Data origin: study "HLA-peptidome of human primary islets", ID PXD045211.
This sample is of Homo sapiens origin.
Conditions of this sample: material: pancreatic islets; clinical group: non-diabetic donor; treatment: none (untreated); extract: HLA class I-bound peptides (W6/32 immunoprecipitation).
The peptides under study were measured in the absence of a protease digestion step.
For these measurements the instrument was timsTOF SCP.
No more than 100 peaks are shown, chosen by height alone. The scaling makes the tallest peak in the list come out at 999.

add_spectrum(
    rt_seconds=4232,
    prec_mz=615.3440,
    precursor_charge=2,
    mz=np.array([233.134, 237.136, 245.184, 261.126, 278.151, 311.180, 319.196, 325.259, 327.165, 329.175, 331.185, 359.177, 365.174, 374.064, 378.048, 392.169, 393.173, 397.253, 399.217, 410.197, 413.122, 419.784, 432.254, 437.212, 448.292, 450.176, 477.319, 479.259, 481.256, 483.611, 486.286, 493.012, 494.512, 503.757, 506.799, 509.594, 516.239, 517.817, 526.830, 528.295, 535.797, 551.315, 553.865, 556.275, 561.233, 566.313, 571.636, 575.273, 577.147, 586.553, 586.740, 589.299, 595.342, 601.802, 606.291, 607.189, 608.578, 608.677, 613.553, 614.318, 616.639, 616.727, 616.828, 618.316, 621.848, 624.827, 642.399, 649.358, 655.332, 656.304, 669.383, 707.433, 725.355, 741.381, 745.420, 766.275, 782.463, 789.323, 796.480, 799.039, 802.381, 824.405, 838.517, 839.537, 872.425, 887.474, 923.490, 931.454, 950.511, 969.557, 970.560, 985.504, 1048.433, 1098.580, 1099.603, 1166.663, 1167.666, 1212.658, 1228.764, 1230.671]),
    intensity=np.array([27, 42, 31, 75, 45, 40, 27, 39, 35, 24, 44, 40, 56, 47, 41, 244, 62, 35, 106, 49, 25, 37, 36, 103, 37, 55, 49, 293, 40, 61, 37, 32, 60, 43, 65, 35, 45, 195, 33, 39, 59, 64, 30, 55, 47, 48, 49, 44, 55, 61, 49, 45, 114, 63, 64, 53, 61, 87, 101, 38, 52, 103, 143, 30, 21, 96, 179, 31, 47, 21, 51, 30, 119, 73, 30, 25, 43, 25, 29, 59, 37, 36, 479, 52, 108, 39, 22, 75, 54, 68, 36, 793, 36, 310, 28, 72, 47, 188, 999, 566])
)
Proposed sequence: M(ox)LMPVHFLLL
ID confidence: 98%
Theoretical neutral mass: 1228.6712 Da
Cleavages seen: 7 of 9
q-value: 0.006
From protein: Urocortin-3 (UCN3, Q969E3)
Residues: 1-10
Taxon: Homo sapiens
Order taken from the database: M1-L2, P4-V5
Fragment assignments:
b8 985.50
y7 838.52
b9 1098.58
b3 392.17
y5 642.40
b6 725.36
b7 872.43
b2 261.13
y8 969.56
b3 M+1 393.17
int. PVHF 481.26
y8 M+1 970.56
y2 245.18
int. PVHFLL 707.43
a2 233.13